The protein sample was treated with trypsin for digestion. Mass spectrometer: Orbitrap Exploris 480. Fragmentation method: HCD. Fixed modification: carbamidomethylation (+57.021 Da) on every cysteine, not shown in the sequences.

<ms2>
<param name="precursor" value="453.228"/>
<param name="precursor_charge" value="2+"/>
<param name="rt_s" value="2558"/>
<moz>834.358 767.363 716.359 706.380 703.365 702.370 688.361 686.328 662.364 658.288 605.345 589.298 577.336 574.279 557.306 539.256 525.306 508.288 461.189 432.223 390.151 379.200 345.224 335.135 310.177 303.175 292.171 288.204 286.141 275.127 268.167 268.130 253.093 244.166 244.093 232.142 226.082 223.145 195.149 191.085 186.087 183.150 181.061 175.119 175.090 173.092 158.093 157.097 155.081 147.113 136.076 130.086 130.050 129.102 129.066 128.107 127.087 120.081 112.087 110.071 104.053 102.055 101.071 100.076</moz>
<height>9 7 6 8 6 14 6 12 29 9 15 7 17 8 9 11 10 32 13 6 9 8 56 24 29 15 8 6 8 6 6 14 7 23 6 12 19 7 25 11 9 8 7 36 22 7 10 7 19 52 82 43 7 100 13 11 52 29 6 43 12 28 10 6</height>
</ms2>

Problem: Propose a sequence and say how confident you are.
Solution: ENGPYGLR, 0.99

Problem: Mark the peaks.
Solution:
* 102.055 = a1+
* 112.087 = immonium R-NH3
* 136.076 = immonium Y
* 158.093 = y1-NH3+
* 175.119 = y1+
* 226.082 = b2-H2O+
* 244.093 = b2+
* 288.204 = y2+
* 303.175 = y5++
* 345.224 = y3+
* 508.288 = y4+
* 605.345 = y5+
* 662.364 = y6+

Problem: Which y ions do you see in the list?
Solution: y1, y2, y3, y4, y5 and y6.